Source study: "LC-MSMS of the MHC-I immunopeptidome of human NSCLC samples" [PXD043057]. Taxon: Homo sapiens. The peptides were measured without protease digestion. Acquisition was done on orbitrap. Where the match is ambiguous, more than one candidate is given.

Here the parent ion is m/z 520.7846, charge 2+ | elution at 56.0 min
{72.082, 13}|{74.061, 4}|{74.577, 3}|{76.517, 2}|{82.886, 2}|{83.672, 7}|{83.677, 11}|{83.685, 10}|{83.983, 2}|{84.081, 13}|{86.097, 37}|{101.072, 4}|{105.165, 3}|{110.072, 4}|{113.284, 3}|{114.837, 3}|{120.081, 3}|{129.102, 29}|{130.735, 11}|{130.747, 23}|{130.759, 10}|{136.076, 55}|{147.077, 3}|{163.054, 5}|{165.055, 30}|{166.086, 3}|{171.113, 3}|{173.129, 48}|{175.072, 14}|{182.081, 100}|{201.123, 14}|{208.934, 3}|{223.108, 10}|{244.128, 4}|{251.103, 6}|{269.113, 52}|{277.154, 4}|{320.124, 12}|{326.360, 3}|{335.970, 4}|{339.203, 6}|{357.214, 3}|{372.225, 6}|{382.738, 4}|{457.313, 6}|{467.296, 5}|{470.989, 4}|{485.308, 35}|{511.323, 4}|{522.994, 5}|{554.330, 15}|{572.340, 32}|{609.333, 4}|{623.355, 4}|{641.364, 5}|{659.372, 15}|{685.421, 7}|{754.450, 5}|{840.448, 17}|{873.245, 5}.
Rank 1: TVKGVSLSSY, 99%
Modifications: none
Elemental formula: C46H77N11O16
Calculated monoisotopic mass: 1039.5550 Da
Explained intensity: 65%
Bond coverage: 6 of 9
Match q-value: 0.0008
Taxon: Homo sapiens
Residues the ladder does not order: T1-V2, K3-V5
Fragment assignments:
{72.082, 13} [immonium V]|{74.061, 4} [a_1]|{74.577, 3} [?]|{76.517, 2} [?]|{82.886, 2} [?]|{83.672, 7} [?]|{83.677, 11} [?]|{83.685, 10} [?]|{83.983, 2} [?]|{84.081, 13} [immonium K-NH3]|{86.097, 37} [immonium L/I]|{101.072, 4} [?]|{105.165, 3} [?]|{110.072, 4} [?]|{113.284, 3} [?]|{114.837, 3} [?]|{120.081, 3} [?]|{129.102, 29} [?]|{130.735, 11} [?]|{130.747, 23} [?]|{130.759, 10} [?]|{136.076, 55} [immonium Y]|{147.077, 3} [int(SS-CO)]|{163.054, 5} [?]|{165.055, 30} [?]|{166.086, 3} [?]|{171.113, 3} [?]|{173.129, 48} [a_2]|{175.072, 14} [int(SS)]|{182.081, 100} [y_1]|{201.123, 14} [b_2]|{208.934, 3} [?]|{223.108, 10} [?]|{244.128, 4} [int(GVS)]|{251.103, 6} [y_2-H2O]|{269.113, 52} [y_2]|{277.154, 4} [?]|{320.124, 12} [?]|{326.360, 3} [?]|{335.970, 4} [?]|{339.203, 6} [?]|{357.214, 3} [int(GVSL)]|{372.225, 6} [int(KGVS)]|{382.738, 4} [?]|{457.313, 6} [a_5]|{467.296, 5} [b_5-H2O]|{470.989, 4} [?]|{485.308, 35} [b_5]|{511.323, 4} [?]|{522.994, 5} [?]|{554.330, 15} [b_6-H2O]|{572.340, 32} [b_6]|{609.333, 4} [?]|{623.355, 4} [?]|{641.364, 5} [?]|{659.372, 15} [?]|{685.421, 7} [b_7]|{754.450, 5} [b_8-H2O]|{840.448, 17} [y_8]|{873.245, 5} [?].